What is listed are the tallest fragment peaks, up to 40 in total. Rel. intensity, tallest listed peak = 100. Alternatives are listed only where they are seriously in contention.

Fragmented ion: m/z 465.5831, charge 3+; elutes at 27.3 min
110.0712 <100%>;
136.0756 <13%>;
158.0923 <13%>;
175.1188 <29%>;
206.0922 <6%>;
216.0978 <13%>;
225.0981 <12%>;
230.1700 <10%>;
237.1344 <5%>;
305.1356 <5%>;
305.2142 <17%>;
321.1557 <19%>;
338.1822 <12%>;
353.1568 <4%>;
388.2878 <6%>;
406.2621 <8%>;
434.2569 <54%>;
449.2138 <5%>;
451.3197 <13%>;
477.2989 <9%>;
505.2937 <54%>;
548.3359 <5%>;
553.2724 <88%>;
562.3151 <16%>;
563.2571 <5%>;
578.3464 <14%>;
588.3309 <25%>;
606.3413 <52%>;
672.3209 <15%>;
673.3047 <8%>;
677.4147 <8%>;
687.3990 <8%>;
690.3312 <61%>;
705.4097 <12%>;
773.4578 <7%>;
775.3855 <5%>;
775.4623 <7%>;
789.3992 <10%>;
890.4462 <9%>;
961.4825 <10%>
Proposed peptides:
- [TMTpro]-EATVHSQYR (99%)
PTMs: a TMTpro tag on the N-terminus
Mass error: +0.0 ppm
Share of listed intensity explained: 89%
Cleavages seen: 7 of 8
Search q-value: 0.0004
Taxon: Mus musculus
Precursor neutral mass: 1393.727 Da
Order taken from the database: S6-Q7
Marked peaks: [(175.1188, "y1"), (338.1822, "y2"), (553.2724, "y4"), (690.3312, "y5"), (789.3992, "y6"), (890.4462, "y7"), (961.4825, "y8"), (434.2569, "b1"), (505.2937, "b2"), (606.3413, "b3"), (705.4097, "b4"), (158.0923, "y1-NH3"), (321.1557, "y2-NH3"), (449.2138, "y3-NH3"), (672.3209, "y5-H2O"), (673.3047, "y5-NH3"), (588.3309, "b3-H2O"), (687.3990, "b4-H2O"), (406.2621, "a1"), (477.2989, "a2"), (578.3464, "a3"), (677.4147, "a4"), (216.0978, "internal SQ"), (225.0981, "internal HS"), (237.1344, "internal VH"), (353.1568, "internal HSQ"), (110.0712, "immonium H"), (136.0756, "immonium Y"), (305.2142, "whole tag")]

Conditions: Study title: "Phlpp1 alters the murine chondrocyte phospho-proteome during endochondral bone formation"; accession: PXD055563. In terms of species, the sample is from Mus musculus. The sample: material: chondrocytes; extract: total protein (unenriched); fraction: 04. The digest was prepared with trypsin. For these measurements the instrument was Orbitrap Fusion Lumos.